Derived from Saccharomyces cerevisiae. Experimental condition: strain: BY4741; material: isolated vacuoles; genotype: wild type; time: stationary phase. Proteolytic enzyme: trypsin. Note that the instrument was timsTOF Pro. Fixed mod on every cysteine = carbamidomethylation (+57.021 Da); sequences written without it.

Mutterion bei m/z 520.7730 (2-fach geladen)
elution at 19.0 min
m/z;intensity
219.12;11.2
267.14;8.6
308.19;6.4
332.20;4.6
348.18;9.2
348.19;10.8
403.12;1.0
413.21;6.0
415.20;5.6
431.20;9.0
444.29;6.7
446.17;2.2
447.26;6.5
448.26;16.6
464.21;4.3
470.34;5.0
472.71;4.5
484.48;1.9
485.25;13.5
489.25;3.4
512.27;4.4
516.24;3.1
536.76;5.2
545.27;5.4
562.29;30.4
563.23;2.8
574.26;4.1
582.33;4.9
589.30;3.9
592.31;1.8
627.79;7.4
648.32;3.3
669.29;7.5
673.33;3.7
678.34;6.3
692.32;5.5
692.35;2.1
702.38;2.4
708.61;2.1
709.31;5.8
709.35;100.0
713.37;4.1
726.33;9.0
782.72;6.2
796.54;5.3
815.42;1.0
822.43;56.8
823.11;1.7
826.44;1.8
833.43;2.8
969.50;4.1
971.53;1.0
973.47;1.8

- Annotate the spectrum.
  348.19	y3
447.26	y4
562.29	y5
709.35	y6
822.43	y7
969.50	y8
485.25	y8^2
332.20	b3
692.32	y6-NH3

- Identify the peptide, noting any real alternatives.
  {"AFLFDVNSK": "99%"}

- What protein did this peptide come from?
  GTP-binding protein GTR2 (GTR2, P53290), residues 205 to 213.

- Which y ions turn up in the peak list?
  y3, y4, y5, y6, y7 and y8.